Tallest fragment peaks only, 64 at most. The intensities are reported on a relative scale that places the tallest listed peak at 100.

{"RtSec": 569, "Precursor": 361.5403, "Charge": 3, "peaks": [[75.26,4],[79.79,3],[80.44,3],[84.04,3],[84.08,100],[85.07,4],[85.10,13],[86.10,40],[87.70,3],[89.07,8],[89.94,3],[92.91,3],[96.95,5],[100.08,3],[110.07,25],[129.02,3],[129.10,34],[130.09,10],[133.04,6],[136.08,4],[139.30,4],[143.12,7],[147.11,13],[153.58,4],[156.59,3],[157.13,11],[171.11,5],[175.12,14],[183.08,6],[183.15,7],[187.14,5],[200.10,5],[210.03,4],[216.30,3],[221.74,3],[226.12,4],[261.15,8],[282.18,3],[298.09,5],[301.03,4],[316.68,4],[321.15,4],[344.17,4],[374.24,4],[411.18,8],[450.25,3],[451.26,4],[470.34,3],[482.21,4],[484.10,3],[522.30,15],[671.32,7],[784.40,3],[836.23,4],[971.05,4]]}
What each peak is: [(147.11, "y1 +K"), (261.15, "y2 +N"), (374.24, "y3 +I"), (671.32, "y5 +C(+57.02)H"), (784.40, "y6 +L"), (129.10, "y1-H2O"), (130.09, "y1-NH3"), (282.18, "b3-NH3"), (411.18, "int LC(+57.02)H"), (482.21, "int ALC(+57.02)H"), (84.08, "imm. K-NH3"), (86.10, "imm. L/I"), (110.07, "imm. H"), (133.04, "imm. C(cam)")]
Proposed sequence: KVALC(+57.02)HINK (99%)
Precursor error: -7.0 ppm | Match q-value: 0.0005 | Source protein: YokE-like PH domain-containing protein (NITMOv2_0928, A0A0K2G9U2) | Protein positions: 48-56 | Organism: Nitrospira moscoviensis | Measured neutral mass: 1081.599 Da | Order not fixed by the main ion series: K1-A3, C5-H6

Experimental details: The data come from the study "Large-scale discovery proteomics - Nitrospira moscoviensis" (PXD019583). The sample originates from Nitrospira moscoviensis. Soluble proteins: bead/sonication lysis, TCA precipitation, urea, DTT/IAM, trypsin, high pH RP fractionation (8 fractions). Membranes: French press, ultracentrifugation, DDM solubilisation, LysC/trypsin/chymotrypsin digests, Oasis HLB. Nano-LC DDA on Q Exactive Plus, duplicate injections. Experimental condition: run type: fraction series; strain: M-1; genome: NZ_CP011801.1; material: cells; medium: NOB mineral salts medium with nitrite; setting: membrane bioreactor, steady state; extract: soluble protein fraction, high pH reversed-phase fractionated; fraction: high pH fraction 4. Digest: trypsin.